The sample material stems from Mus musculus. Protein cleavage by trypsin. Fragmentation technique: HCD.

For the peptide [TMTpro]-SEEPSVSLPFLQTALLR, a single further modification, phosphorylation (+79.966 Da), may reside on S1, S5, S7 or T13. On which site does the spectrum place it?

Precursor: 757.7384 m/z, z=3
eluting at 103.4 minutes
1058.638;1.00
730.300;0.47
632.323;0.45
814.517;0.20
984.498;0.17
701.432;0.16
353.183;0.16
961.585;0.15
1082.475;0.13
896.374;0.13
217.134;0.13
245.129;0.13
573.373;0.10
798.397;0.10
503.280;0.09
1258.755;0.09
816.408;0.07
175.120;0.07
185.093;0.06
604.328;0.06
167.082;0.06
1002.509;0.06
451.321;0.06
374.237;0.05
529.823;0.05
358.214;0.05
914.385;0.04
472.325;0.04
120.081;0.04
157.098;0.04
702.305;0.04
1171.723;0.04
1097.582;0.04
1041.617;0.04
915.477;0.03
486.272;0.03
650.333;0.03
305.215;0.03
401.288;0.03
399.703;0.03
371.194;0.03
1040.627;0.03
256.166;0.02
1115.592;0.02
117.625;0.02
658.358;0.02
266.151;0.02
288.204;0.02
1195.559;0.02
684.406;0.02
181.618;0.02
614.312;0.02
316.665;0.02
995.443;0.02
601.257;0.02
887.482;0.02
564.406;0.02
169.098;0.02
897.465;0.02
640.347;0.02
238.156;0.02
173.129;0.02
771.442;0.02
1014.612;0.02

It is on S1, making the peptide [TMTpro]-S[Phospho]EEPSVSLPFLQTALLR. S1 accounts for b2 at 601.257 and b3 at 730.300, which S5 cannot do. The ion evidence from b3 at 730.300, b5 at 914.385 and y11 at 1258.755 matches a modified S1 and not a modification on S7. Ion evidence (b3 at 730.300, y7 at 814.517 and y9 at 1058.638) fits S1, not T13.

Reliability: firm
Peak annotations: F immonium 120.081, internal-PS-CO 157.098, internal-PS-H2O 167.082, y1 175.120, internal-PS 185.093, internal-PF-CO 217.134, internal-PF 245.129, y2 288.204, intact tag 305.215, internal-LPF 358.214, internal-PSVS 371.194, y3 401.288, y4 472.325, internal-PFLQ 486.272, b2-H3PO4 503.280, y9++ 529.823, y5 573.373, b2 601.257, b3-H3PO4 632.323, internal-PFLQTA 658.358, y6-NH3 684.406, y6 701.432, a3 702.305, b3 730.300, y7 814.517, b5-H3PO4 816.408, b5-H2O 896.374, b5 914.385, b6-H3PO4 915.477, y8 961.585, b6-H2O 995.443, b7-H3PO4 1002.509, y9-H2O 1040.627, y9-NH3 1041.617, y9 1058.638, b7-H2O 1082.475, b8-H3PO4 1115.592, y10 1171.723, b8-H2O 1195.559, y11 1258.755